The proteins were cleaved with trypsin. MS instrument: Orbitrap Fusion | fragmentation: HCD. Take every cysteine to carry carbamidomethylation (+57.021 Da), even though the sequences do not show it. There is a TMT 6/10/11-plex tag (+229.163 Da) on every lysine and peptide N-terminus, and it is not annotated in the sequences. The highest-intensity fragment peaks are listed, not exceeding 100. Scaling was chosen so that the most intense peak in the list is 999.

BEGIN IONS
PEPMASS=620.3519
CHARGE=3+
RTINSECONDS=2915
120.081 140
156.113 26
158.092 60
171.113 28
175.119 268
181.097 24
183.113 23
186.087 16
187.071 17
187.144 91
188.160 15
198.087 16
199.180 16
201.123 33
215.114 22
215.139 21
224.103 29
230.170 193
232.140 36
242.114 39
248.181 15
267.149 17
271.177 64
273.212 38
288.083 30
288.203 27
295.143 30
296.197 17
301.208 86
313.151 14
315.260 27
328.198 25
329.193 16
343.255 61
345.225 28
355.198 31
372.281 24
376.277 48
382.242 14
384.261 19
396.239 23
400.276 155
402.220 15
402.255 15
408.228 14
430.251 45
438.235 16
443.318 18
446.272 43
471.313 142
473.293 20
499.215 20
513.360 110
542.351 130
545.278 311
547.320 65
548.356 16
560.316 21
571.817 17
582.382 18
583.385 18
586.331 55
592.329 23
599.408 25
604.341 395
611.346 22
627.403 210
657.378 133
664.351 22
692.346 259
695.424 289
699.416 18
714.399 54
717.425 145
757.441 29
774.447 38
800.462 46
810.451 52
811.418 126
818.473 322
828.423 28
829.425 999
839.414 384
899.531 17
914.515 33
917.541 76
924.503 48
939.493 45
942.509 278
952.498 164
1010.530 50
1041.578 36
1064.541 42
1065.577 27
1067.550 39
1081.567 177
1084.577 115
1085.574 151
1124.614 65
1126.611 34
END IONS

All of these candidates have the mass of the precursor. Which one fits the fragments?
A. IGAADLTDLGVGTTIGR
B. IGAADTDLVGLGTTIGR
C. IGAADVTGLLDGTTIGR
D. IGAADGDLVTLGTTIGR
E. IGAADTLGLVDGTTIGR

D fits best.

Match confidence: 0.99
Peak annotations: [(175.12, "y1"), (232.14, "y2"), (345.23, "y3"), (446.27, "y4"), (547.32, "y5"), (604.34, "y6"), (717.43, "y7"), (818.47, "y8"), (917.54, "y9"), (343.26, "b1"), (400.28, "b2"), (471.31, "b3"), (542.35, "b4"), (657.38, "b5"), (714.40, "b6"), (829.43, "b7"), (942.51, "b8"), (1041.58, "b9"), (158.09, "y1-NH3"), (215.11, "y2-NH3"), (328.20, "y3-NH3"), (586.33, "y6-H2O"), (699.42, "y7-H2O"), (800.46, "y8-H2O"), (899.53, "y9-H2O"), (811.42, "b7-H2O"), (924.50, "b8-H2O"), (1124.61, "b10-H2O"), (315.26, "a1"), (372.28, "a2"), (443.32, "a3"), (914.52, "a8"), (171.11, "int. LG"), (183.11, "int. VT-H2O"), (187.07, "int. AD"), (187.14, "int. TL-CO"), (201.12, "int. VT"), (215.14, "int. TL"), (288.08, "int. DGD"), (230.17, "intact tag")]